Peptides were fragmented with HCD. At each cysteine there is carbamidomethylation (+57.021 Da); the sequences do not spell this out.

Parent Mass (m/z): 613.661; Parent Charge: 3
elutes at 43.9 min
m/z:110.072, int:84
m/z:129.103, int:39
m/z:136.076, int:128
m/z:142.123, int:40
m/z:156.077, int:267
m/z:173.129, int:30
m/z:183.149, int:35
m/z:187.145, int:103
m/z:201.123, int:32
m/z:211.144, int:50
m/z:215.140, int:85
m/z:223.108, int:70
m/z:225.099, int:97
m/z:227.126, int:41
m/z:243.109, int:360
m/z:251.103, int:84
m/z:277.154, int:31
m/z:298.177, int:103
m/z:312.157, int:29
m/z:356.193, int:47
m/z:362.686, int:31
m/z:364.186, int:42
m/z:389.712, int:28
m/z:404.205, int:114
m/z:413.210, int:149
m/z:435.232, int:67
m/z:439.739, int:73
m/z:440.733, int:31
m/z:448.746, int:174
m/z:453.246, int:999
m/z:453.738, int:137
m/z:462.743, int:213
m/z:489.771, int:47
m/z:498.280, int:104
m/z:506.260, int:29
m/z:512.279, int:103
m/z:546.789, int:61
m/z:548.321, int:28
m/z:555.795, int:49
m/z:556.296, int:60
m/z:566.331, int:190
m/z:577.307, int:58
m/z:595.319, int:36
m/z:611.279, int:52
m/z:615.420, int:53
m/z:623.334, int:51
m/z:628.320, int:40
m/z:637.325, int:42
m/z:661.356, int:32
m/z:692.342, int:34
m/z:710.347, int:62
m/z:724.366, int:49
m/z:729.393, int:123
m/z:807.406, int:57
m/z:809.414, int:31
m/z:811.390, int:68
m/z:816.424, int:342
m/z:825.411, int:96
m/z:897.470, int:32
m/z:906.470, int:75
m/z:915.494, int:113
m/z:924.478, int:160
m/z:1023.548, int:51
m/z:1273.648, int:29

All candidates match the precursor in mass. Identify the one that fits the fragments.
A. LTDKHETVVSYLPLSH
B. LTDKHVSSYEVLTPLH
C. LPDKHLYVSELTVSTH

Best fit: A

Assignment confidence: 99%
Peaks accounted for: 110.072 (immonium H), 136.076 (immonium Y), 156.077 (y1), 173.129 (internal-TV-CO), 183.149 (internal-LP-CO), 187.145 (a2), 201.123 (internal-TV), 211.144 (internal-LP), 215.140 (b2), 223.108 (internal-SY-CO), 225.099 (y2-H2O), 227.126 (y4^2+), 243.109 (y2), 251.103 (internal-SY), 277.154 (internal-YL), 298.177 (internal-PLS), 312.157 (b3-H2O), 356.193 (y3), 362.686 (b6^2+), 364.186 (internal-SYL), 404.205 (b7-H2O^2+), 413.210 (b7^2+), 435.232 (y4-H2O), 453.246 (y4), 453.738 (b8-H2O^2+), 462.743 (b8^2+), 512.279 (b9^2+), 546.789 (b10-H2O^2+), 548.321 (y5-H2O), 555.795 (b10^2+), 556.296 (b10^2+ M+1), 566.331 (y5), 577.307 (b5-H2O), 595.319 (b5), 628.320 (b11-H2O^2+), 637.325 (b11^2+), 724.366 (b6), 729.393 (y6), 807.406 (b7-H2O), 816.424 (y7), 825.411 (b7), 906.470 (b8-H2O), 915.494 (y8), 924.478 (b8), 1023.548 (b9), 1273.648 (b11)